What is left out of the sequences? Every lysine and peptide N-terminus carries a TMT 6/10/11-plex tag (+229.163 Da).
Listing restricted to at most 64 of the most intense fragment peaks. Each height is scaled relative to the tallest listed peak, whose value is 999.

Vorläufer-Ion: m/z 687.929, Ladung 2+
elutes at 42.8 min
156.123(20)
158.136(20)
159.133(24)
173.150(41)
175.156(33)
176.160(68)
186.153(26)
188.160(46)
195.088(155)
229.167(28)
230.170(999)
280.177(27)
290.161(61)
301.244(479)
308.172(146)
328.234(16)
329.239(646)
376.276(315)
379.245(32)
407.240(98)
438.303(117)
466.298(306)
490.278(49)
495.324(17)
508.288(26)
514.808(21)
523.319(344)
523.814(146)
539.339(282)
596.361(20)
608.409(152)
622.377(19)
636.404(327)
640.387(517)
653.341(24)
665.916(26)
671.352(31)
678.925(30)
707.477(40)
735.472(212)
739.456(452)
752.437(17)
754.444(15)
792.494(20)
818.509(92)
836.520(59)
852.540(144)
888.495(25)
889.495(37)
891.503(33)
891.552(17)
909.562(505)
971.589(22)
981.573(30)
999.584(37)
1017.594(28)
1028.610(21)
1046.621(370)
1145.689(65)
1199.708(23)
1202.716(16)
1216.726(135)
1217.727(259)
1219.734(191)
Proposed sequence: VHGIVTYK
Assignment confidence: 0.99
Not ruled out: none
Modified residues: only the fixed ones | Molecular formula: C59[13C]8H109N13[15N]2O15 | Intensity explained: 83% | Cleavages seen: 7 of 7 | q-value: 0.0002 | Protein: Cytochrome b-c1 complex subunit 8 (UQCR-Q, Q9VVH5) | Measured neutral mass: 1373.843 Da
Assignments: 195.088 int. HG, 230.170 cleaved tag, 301.244 a1, 308.172 int. HGI, 329.239 b1, 376.276 y1, 407.240 int. HGIV, 438.303 a2, 466.298 b2, 495.324 a3, 514.808 y7-H2O 2+, 523.319 b3, 523.814 y7 2+, 539.339 y2, 608.409 a4, 622.377 y3-H2O, 636.404 b4, 640.387 y3, 678.925 prec-H2O 2+, 707.477 a5, 735.472 b5, 739.456 y4, 818.509 b6-H2O, 836.520 b6, 852.540 y5, 891.552 y6-H2O, 909.562 y6, 971.589 a7, 981.573 b7-H2O, 999.584 b7, 1028.610 y7-H2O, 1046.621 y7

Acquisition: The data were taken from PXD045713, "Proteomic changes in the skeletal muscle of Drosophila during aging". This sample is of Drosophila melanogaster origin. Sample conditions: run type: fraction series; strain: w1118; material: thorax (skeletal muscle), male; mixed conditions: age 1 week and 8 weeks; fraction: 8. Digest: trypsin. The fragmentation method was HCD, and the measurements were made on Orbitrap Fusion.